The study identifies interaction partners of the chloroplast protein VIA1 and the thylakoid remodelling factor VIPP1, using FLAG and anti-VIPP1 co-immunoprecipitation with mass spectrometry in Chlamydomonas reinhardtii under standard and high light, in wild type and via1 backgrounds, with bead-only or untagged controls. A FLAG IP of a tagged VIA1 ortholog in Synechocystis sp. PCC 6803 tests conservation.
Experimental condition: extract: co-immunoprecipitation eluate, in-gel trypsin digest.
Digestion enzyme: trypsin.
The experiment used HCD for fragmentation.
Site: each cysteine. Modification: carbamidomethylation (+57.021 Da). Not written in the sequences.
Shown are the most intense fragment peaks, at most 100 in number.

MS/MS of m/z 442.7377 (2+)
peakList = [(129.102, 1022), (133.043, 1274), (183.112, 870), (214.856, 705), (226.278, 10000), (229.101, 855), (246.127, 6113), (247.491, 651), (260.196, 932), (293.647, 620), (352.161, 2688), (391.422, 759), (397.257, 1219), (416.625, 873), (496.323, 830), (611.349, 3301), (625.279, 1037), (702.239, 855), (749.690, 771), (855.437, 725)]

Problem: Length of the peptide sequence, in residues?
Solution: Peptide length = 7 residues.

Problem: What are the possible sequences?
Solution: ICDVHIK
Probability correct: 99%

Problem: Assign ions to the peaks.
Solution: y1-H2O+ 129.102, C(cam) immonium 133.043, a2+ 246.127, y2+ 260.196, internal-DVH 352.161, y3+ 397.257, y4+ 496.323, y5+ 611.349, b5+ 625.279

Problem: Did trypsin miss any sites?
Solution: Missed cleavages: none.

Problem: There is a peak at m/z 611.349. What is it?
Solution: m/z 611.349: y5+, the last 5 residues (DVHIK), charge 1+.

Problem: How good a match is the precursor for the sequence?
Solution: The m/z should be 442.7366 in theory, so the error is +2.6 ppm.

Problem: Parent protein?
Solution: Copper responsive regulator 1 (CRR1, Q50H72, Chlamydomonas reinhardtii), residues 460 to 466.